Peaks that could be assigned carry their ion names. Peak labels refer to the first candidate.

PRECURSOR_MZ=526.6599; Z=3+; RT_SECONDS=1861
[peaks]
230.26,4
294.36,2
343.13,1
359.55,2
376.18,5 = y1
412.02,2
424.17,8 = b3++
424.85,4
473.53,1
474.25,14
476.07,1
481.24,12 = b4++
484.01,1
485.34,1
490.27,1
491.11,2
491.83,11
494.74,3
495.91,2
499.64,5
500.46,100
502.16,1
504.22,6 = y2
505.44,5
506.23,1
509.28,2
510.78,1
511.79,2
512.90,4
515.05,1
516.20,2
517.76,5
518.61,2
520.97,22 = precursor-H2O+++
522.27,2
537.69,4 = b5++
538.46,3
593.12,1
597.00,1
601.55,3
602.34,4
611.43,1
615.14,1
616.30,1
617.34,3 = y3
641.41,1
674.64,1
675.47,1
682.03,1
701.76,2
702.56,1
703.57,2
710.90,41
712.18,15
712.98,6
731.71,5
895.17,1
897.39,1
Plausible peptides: {"(tmt)-K(tmt)MENIQK(tmt)": "99%"}
Elemental formula: C61[13C]12H127N14[15N]3O18S
Theoretical neutral mass: 1576.9579 Da
Error: -0.0 ppm
Bond coverage: 4 of 6
Protein match: Structural maintenance of chromosomes flexible hinge domain-containing protein 1 (Smchd1, Q6P5D8)
Species: Mus musculus

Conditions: Species of origin: Mus musculus. Enzyme used for proteolysis: trypsin. For these spectra the fragmentation method was CID. The fragment scans are low resolution (about ±0.5 m/z).